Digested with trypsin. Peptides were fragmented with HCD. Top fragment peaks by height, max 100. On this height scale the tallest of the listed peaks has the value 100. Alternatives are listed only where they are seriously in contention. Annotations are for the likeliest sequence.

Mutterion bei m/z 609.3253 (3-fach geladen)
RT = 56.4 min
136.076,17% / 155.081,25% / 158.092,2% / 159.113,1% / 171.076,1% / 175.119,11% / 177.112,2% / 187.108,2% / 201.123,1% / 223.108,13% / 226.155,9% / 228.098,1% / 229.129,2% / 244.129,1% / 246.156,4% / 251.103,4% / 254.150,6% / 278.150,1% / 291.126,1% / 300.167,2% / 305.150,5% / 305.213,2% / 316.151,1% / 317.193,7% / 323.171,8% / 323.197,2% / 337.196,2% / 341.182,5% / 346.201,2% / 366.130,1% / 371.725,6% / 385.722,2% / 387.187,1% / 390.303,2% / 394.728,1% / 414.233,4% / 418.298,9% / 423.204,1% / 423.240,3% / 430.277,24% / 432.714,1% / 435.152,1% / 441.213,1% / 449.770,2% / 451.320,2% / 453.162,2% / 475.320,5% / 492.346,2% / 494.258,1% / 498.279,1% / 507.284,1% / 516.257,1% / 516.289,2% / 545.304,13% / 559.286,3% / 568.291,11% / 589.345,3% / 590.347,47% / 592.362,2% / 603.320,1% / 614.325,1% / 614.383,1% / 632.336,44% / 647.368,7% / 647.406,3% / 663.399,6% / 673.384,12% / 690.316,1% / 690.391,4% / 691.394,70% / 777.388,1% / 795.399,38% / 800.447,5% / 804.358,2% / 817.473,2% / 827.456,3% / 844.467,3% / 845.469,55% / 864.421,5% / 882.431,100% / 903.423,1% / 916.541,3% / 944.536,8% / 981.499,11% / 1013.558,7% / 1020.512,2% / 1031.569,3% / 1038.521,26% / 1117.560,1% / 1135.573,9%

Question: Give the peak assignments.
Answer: immonium Y at 136.076, int PG at 155.081, y1-NH3 at 158.092, int VS-CO at 159.113, y1 at 175.119, int VS at 187.108, int SY-CO at 223.108, y2-NH3 at 229.129, int GVS at 244.129, y2 at 246.156, int SY at 251.103, int PGV at 254.150, y3-NH3 at 300.167, intact tag at 305.213, int SDI at 316.151, y3 at 317.193, int PGVS at 341.182, int YSD at 366.130, int SDIA at 387.187, a1 at 390.303, b1 at 418.298, y4 at 430.277, y8-H2O 2+ at 432.714, int SYSD at 453.162, b2 at 475.320, y5 at 545.304, y11-H2O 2+ at 559.286, y11 2+ at 568.291, b3 at 590.347, parent-H2O 3+ at 603.320, y6-H2O at 614.325, y6 at 632.336, a4 at 663.399, b4-H2O at 673.384, b4 at 691.394, y7-H2O at 777.388, y7 at 795.399, a6 at 817.473, b6-H2O at 827.456, b6 at 845.469, y8-H2O at 864.421, y8 at 882.431, a7 at 916.541, b7 at 944.536, y9 at 981.499, b8-H2O at 1013.558, y10-H2O at 1020.512, b8 at 1031.569, y10 at 1038.521, y11-H2O at 1117.560, y11 at 1135.573

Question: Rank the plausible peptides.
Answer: [TMTpro]-LGDTPGVSYSDIAAR
Estimated probability: 99%

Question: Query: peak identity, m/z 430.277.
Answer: mz=430.277; ion=y4; description=the last 4 residues (IAAR), charge 1+